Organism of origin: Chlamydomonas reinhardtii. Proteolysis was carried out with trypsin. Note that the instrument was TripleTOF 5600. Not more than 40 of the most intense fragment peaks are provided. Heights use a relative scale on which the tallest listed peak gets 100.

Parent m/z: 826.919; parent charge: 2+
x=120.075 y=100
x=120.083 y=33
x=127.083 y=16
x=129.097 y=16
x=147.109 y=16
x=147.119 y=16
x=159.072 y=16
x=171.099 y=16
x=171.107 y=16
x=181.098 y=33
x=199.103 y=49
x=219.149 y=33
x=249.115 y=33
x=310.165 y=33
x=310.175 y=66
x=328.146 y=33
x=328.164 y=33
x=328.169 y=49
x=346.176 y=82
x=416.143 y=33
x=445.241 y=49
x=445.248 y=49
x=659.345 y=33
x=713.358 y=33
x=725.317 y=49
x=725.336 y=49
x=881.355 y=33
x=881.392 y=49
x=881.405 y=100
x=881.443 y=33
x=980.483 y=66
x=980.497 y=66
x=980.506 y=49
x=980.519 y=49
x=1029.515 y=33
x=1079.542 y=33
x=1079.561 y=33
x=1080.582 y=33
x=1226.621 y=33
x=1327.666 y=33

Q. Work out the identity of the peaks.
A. Imm-F at 120.083, y2 at 310.175, int NEGD at 416.143, int PTFV at 445.248, y6 at 725.317, y8 at 881.405, y9 at 980.483, y10 at 1079.542, y11 at 1226.621, y12 at 1327.666

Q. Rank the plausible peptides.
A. DIPTFVVGVNEGDYK
Chance of being right: 0.99
Lower-ranked matches: nothing close

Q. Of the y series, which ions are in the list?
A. y2, y6, y8, y9, y10, y11 and y12.

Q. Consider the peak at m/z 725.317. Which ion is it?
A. m/z: 725.317 | Ion: y6 | Description: the last 6 residues (NEGDYK), charge 1+

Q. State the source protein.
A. Glyceraldehyde-3-phosphate dehydrogenase A, chloroplastic (GAPA, P50362), residues 165 to 179.